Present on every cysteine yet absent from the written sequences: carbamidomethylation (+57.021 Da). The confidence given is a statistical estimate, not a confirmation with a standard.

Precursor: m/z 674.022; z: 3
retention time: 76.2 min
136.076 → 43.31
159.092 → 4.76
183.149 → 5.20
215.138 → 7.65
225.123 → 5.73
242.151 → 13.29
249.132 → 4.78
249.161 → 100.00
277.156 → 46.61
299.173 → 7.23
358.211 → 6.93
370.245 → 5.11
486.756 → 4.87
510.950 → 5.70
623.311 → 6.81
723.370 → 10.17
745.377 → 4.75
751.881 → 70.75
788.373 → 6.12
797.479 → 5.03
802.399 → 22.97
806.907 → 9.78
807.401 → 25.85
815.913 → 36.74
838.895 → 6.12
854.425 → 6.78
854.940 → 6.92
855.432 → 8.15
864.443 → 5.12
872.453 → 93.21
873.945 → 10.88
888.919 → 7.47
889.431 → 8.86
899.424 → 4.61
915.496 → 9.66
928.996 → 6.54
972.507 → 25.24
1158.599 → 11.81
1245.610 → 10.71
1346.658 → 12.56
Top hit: YILQGVTSWGLGCARPNK (99%)
Mods: only the fixed ones
Calculated mass: 2019.0360 Da
Matched intensity: 81%
Bond coverage: 11 of 17
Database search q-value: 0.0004
Source protein: Plasminogen (Plg, P20918)
Protein's organism: Mus musculus
Precursor neutral mass: 2019.044 Da
Peak assignments:
136.076 → 43.31 "Y immonium"
159.092 → 4.76 "W immonium"
183.149 → 5.20 "?"
215.138 → 7.65 "?"
225.123 → 5.73 "?"
242.151 → 13.29 "LQ internal"
249.132 → 4.78 "?"
249.161 → 100.00 "a2+"
277.156 → 46.61 "b2+"
299.173 → 7.23 "LQG internal"
358.211 → 6.93 "y3+"
370.245 → 5.11 "?"
486.756 → 4.87 "y9++"
510.950 → 5.70 "?"
623.311 → 6.81 "y11++"
723.370 → 10.17 "y13++"
745.377 → 4.75 "y6+"
751.881 → 70.75 "y14++"
788.373 → 6.12 "?"
797.479 → 5.03 "?"
802.399 → 22.97 "y7+"
806.907 → 9.78 "y15-H2O++"
807.401 → 25.85 "y15-NH3++"
815.913 → 36.74 "y15++"
838.895 → 6.12 "?"
854.425 → 6.78 "?"
854.940 → 6.92 "?"
855.432 → 8.15 "?"
864.443 → 5.12 "?"
872.453 → 93.21 "y16++"
873.945 → 10.88 "?"
888.919 → 7.47 "?"
889.431 → 8.86 "?"
899.424 → 4.61 "?"
915.496 → 9.66 "?"
928.996 → 6.54 "y17++"
972.507 → 25.24 "y9+"
1158.599 → 11.81 "?"
1245.610 → 10.71 "y11+"
1346.658 → 12.56 "y12+"

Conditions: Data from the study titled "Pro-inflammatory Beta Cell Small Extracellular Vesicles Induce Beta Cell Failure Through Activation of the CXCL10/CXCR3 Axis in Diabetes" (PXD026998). The biological source of the sample is Mus musculus. Experimental condition: strain: MIN6; material: small extracellular vesicles from beta cells. The peptides result from digestion with trypsin. How were the spectra acquired? On Orbitrap Fusion Lumos, using HCD.